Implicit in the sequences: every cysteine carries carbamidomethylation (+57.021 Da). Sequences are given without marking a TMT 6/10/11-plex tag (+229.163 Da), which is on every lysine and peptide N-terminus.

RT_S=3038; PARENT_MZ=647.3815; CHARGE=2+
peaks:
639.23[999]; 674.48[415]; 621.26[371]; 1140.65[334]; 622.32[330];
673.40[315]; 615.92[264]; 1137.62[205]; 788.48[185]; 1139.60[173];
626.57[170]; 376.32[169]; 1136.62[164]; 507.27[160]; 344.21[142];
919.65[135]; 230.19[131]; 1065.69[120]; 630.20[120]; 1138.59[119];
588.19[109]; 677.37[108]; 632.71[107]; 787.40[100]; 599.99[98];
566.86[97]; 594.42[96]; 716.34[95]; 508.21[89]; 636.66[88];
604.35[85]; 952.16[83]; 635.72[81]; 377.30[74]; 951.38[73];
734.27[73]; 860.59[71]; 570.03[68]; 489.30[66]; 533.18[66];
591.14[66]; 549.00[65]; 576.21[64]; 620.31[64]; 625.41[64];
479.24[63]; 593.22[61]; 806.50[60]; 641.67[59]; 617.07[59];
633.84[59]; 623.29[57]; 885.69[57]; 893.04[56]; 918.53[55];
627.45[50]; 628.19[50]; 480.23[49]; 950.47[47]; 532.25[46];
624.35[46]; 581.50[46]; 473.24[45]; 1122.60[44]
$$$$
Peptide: NYNPSLK
P(correct): 99%
Modified residues: only the fixed ones
Calculated monoisotopic mass: 1292.7494 Da
Mass error: -0.8 ppm
Matched intensity: 32%
Measured neutral mass: 1292.748 Da
Specificity: one end was not made by the enzyme
Stretches of unproven order: P4-L6
Assigned peaks:
y(1) +K	376.32
y(4) +PSL	673.40
y(6) +YN	950.47
b(1) +N	344.21
b(2) +Y	507.27
b(3) +N	621.26
b(6) +PSL	918.53
b(3)-NH3	604.35
a(2)	479.24
a(3)	593.22
y(5) or b(5)-H2O	787.40
parent-NH3++	639.23

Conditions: The origin of the sample is Homo sapiens. BALF supernatant filtered, concentrated, albumin/IgG depleted, acetone precipitated, FASP trypsin digestion, TMT 10-plex labelling, pooled, C18 StageTip high-pH fractionation (10 fractions); nanoLC C18, Orbitrap Fusion Lumos, positive DDA SPS-MS3. Recorded for this sample: material: bronchoalveolar lavage fluid supernatant; mixed groups: active TB pretreatment and end of treatment in one TMT set; extract: albumin and IgG depleted, C18 StageTip fractionated peptides; fraction: fraction 5. Digest: trypsin. Peptides were fragmented with CID and the spectra were recorded on Orbitrap Fusion Lumos. Low-resolution MS/MS; allow 0.5 m/z on fragment masses.